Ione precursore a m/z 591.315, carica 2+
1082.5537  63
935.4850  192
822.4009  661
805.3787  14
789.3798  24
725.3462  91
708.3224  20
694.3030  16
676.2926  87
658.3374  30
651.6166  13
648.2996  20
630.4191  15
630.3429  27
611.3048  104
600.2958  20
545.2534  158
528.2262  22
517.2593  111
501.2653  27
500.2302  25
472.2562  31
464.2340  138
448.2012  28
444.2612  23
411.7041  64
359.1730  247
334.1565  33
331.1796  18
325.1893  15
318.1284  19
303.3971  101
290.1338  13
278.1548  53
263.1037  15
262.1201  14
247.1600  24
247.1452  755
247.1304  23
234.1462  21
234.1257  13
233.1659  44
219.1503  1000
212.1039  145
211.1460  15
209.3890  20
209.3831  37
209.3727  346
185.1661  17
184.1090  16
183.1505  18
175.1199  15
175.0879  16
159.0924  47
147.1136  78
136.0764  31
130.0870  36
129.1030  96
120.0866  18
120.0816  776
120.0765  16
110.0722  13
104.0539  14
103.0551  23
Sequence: VFLPNFWMK (confidence 99%)
Monoisotopic mass: 1180.6103 Da
Explained intensity: 81%
Cleavages seen: 8 of 8
Measured neutral mass: 1180.615 Da
Order not shown by the fragments: none
Fragment matches:
imm(M)	104.05
imm(F)	120.08
y1-H2O	129.10
y1-NH3	130.09
y1	147.11
imm(W)	159.09
internal LP-CO	183.15
internal PN-CO	184.11
internal LP	211.15
internal PN	212.10
a2	219.15
internal NF-CO	234.13
b2	247.15
internal NF	262.12
y2	278.15
internal WM-CO	290.13
internal WM	318.13
internal LPN	325.19
internal FW	334.16
internal PNF	359.17
y6 2+	411.70
internal NFW	448.20
y3	464.23
internal FLPN	472.26
internal PNFW	545.25
y4	611.30
internal PNFWM	676.29
y5-NH3	708.32
y5	725.35
y6-NH3	805.38
y6	822.40
y7	935.49
y8	1082.55

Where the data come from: The analysed material came from Drosophila melanogaster. The protein sample was treated with trypsin for digestion. Method used for fragmentation: HCD.